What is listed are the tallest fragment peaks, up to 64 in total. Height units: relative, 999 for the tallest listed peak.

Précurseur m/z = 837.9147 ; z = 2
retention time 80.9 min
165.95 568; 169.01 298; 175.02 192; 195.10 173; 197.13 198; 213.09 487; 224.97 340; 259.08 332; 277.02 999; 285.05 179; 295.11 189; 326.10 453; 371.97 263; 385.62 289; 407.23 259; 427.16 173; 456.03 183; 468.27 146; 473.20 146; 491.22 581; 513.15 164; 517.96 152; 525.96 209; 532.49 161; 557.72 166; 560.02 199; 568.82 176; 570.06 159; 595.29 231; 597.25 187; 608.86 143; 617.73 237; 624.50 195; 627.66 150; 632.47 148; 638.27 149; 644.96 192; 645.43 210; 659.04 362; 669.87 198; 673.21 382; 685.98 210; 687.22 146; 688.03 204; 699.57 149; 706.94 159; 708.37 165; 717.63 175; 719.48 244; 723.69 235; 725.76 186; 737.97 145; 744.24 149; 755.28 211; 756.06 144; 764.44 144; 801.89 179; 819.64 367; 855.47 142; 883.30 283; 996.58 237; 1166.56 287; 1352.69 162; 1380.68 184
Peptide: SHFGPFPLLTSPVEM(ox) [99%]
Calculated mass: 1673.8123 Da
Precursor error: +1.5 ppm
Matched intensity: 31%
Peptide ends: one end was not made by the enzyme
Order taken from the database: S1-H2, G4-P5, P7-L8, T10-S11, P12-V13
Annotated peaks:
y1	165.95
a2	197.13
b2	224.97
y2-H2O	277.02
y2	295.11
b3	371.97
y4	491.22
b5	525.96
b6	673.21
b8	883.30
b9	996.58
b11-H2O	1166.56
b13	1380.68

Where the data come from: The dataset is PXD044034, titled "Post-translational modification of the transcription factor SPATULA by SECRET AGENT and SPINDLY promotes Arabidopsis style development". Organism: Arabidopsis thaliana. The digestion used trypsin. Acquisition details: instrument Orbitrap Fusion, fragmentation HCD. The fragment scans are low resolution (about ±0.5 m/z).